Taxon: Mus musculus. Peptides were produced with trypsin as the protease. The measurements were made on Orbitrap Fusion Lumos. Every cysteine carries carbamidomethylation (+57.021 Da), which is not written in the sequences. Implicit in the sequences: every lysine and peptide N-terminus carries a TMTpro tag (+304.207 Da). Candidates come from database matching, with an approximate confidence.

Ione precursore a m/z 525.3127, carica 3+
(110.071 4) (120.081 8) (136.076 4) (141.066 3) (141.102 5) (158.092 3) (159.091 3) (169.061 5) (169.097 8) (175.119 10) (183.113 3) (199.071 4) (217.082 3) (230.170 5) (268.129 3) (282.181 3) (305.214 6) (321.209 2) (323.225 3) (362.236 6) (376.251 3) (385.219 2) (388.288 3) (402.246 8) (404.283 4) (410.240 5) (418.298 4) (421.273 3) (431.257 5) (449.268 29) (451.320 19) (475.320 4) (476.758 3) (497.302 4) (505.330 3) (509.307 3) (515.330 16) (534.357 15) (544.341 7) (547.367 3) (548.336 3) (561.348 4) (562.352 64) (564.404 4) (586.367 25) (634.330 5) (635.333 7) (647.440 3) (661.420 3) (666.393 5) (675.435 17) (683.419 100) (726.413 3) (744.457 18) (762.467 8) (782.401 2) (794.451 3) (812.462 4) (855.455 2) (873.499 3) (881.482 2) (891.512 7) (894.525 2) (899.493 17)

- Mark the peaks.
  - 175.119: y1 +R
- 402.246: y3 +QV
- 515.330: y4 +I
- 586.367: y5 +A
- 683.419: y6 +P
- 812.462: y7 +E
- 899.493: y8 +S
- 362.236: b1 +G
- 449.268: b2 +S
- 562.352: b3 +L
- 675.435: b4 +L
- 762.467: b5 +S
- 891.512: b6 +E
- 158.092: y1-NH3
- 385.219: y3-NH3
- 666.393: y6-NH3
- 794.451: y7-H2O
- 881.482: y8-H2O
- 431.257: b2-H2O
- 544.341: b3-H2O
- 744.457: b5-H2O
- 873.499: b6-H2O
- 421.273: a2
- 534.357: a3
- 647.440: a4
- 141.102: internal-PA-CO
- 169.097: internal-PA
- 199.071: internal-SE-H2O
- 217.082: internal-SE
- 282.181: internal-PAI
- 410.240: internal-PAIQ
- 509.307: internal-PAIQV
- 305.214: cleaved tag

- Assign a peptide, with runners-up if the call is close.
  GSLLSEPAIQVR 99%

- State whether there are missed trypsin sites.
  There are none.